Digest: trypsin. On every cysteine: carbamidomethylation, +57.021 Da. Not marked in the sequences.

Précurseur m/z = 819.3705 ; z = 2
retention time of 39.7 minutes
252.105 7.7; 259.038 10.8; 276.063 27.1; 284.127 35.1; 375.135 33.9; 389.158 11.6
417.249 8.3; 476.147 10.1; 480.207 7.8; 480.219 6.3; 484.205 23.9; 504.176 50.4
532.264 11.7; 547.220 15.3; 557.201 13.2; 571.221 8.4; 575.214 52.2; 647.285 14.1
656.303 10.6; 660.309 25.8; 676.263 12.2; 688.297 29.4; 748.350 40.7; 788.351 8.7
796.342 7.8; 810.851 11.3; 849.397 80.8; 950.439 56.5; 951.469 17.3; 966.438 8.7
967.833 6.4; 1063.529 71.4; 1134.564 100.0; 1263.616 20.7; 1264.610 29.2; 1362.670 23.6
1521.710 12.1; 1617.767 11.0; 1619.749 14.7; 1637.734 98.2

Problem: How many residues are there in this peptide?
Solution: The peptide is 14 residues long.

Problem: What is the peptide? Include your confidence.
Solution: DCVEALTTSEDIER, probability 0.99

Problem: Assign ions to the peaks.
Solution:
417.249 y3
532.264 y4
748.350 y6
849.397 y7
950.439 y8
1063.529 y9
1134.564 y10
1263.616 y11
1362.670 y12
276.063 b2
375.135 b3
504.176 b4
575.214 b5
688.297 b6
557.201 b5-H2O
547.220 a5
810.851 parent-NH3++
1637.734 parent
1264.610 y11 isotope

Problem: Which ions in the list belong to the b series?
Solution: b2, b3, b4, b5 and b6.

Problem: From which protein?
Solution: Telomere length regulation protein TEL2 homolog (TELO2, Q9Y4R8), residues 517 to 530.

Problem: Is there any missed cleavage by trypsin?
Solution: The peptide contains none.